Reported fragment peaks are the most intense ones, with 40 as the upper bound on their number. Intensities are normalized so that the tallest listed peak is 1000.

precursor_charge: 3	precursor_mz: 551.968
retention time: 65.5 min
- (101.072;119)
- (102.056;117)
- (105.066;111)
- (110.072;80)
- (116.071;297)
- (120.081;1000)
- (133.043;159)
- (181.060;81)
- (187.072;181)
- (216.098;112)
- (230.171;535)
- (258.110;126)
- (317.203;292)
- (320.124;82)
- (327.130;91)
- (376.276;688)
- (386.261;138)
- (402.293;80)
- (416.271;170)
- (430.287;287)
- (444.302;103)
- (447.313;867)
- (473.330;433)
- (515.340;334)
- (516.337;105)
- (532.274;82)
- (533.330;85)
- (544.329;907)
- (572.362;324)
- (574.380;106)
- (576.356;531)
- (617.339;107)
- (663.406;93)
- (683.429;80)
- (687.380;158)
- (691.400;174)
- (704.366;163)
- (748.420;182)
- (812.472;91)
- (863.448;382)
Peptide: [TMT6plex]-SINFGDSQEAK[TMT6plex]
P(correct): 99%
Chemical formula: C66[13C]8H118N16[15N]2O24
Share of listed intensity explained: 66%
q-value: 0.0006
Peptide ends: one end was not made by the enzyme
Assigned peaks: Imm-Q (101.072); Imm-E (102.056); Imm-F (120.081); internal SQ (216.098); cleaved tag (230.171); internal QE (258.110); b1 (317.203); internal FGD (320.124); y1 (376.276); a2 (402.293); b2 (430.287); y2 (447.313); a3 (516.337); b3 (544.329); y3 (576.356); a4 (663.406); b4 (691.400); b5 (748.420); b6 (863.448)

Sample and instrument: The sample was prepared from Felis catus. The sample: material: serum. The protease used was trypsin. MS/MS acquired on Q Exactive.